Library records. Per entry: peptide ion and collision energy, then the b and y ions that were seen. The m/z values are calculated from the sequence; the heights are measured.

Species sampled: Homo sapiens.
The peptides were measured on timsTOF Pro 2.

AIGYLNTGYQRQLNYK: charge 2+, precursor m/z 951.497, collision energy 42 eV
310.176,47% y(2)
424.219,100% y(3)
518.297,51% b(5)
537.303,73% y(4)
733.388,36% b(7)
949.521,14% y(7)
953.473,65% b(9)
1169.606,73% y(9)
1384.697,18% y(11)

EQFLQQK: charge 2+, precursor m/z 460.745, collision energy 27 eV
258.108,17% b(2)
403.230,41% y(3)
405.177,12% b(3)
516.314,16% y(4)
518.261,6% b(4)
646.320,9% b(5)
663.382,100% y(5)
774.378,16% b(6)
791.441,2% y(6)

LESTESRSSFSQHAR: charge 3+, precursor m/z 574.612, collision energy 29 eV
243.134,2% b(2)
511.274,3% y(4)
581.789,11% y(10)++
598.306,5% y(5)
646.311,4% y(11)++
696.834,11% y(12)++
738.839,4% b(13)++
740.350,100% y(13)++
745.374,4% y(6)
804.872,15% y(14)++
832.406,2% y(7)
919.438,3% y(8)
977.453,3% b(9)
1211.554,1% b(11)
1339.612,6% b(12)

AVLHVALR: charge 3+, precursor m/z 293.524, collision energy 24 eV
288.203,31% y(2)
298.187,38% y(5)++
359.240,28% y(3)
421.256,34% b(4)
458.309,62% y(4)
595.367,100% y(5)
708.452,17% y(6)

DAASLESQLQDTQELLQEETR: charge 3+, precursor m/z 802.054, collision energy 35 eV
258.108,22% b(3)
345.140,23% b(4)
388.201,19% y(6)++
405.209,66% y(3)
458.225,36% b(5)
509.264,34% y(8)++
534.252,26% y(4)
573.293,57% y(9)++
587.267,46% b(6)
623.817,82% y(10)++
662.310,100% y(5)
674.299,36% b(7)
745.360,38% y(12)++
775.394,65% y(6)
802.358,28% b(8)
888.479,45% y(7)
909.447,42% y(15)++
915.442,52% b(9)
973.969,45% y(16)++
1017.521,36% y(8)
1030.511,32% y(17)++
1043.500,20% b(10)
1074.027,43% y(18)++
1145.580,35% y(9)
1246.627,7% y(10)
1489.713,14% y(12)
1516.676,7% b(14)

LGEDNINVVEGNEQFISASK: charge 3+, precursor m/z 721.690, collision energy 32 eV
390.716,50% y(7)++
392.214,20% y(4)
505.298,30% y(5)
529.225,100% b(5)
605.291,32% y(11)++
642.309,63% b(6)
652.366,31% y(6)
654.825,45% y(12)++
756.352,29% b(7)
780.425,81% y(7)
855.421,47% b(8)
909.468,19% y(8)
954.489,22% b(9)
1023.511,22% y(9)
1025.490,55% y(19)++
1080.532,28% y(10)
1083.532,32% b(10)
1140.553,15% b(11)
1209.575,30% y(11)
1254.596,26% b(12)
1308.643,16% y(12)
1383.639,27% b(13)

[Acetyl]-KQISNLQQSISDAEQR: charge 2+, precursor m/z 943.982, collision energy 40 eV
299.171,46% b(2)
303.178,46% y(2)
412.255,33% b(3)
432.220,25% y(3)
499.287,15% b(4)
503.257,24% y(4)
613.330,30% b(5)
618.284,27% y(5)
705.316,25% y(6)
726.414,100% b(6)
818.400,21% y(7)
854.473,44% b(7)
905.432,56% y(8)
982.532,18% b(8)
1033.491,38% y(9)
1069.564,10% b(9)
1161.549,29% y(10)
1182.648,14% b(10)
1274.634,50% y(11)
1384.707,20% b(12)
1388.676,13% y(12)
1475.708,20% y(13)

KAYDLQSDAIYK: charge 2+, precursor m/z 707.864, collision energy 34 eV
478.230,89% b(4)
696.356,38% y(6)
719.372,12% b(6)
806.404,83% b(7)
921.431,60% b(8)
937.499,100% y(8)
1052.526,74% y(9)
1105.552,40% b(10)
1215.589,29% y(10)
1268.616,84% b(11)
1286.626,80% y(11)

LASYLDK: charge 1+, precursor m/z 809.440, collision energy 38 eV
272.160,100% b(3)
375.224,84% y(3)
435.224,53% b(4)
538.287,92% y(4)
548.308,80% b(5)
625.319,48% y(5)
663.335,24% b(6)
696.356,71% y(6)

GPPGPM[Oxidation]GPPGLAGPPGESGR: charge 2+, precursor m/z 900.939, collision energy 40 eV
319.172,43% y(3)
448.215,100% y(4)
505.237,69% y(5)
553.244,66% b(6)
602.289,70% y(6)
610.265,79% b(7)
699.342,15% y(7)
707.318,55% b(8)
756.363,77% y(8)
827.401,64% y(9)
940.485,48% y(10)
974.476,59% b(11)
1045.514,71% b(12)
1102.535,58% b(13)
1191.612,30% y(13)
1199.588,34% b(14)
1492.721,41% y(16)
1549.743,48% y(17)
1646.796,15% y(18)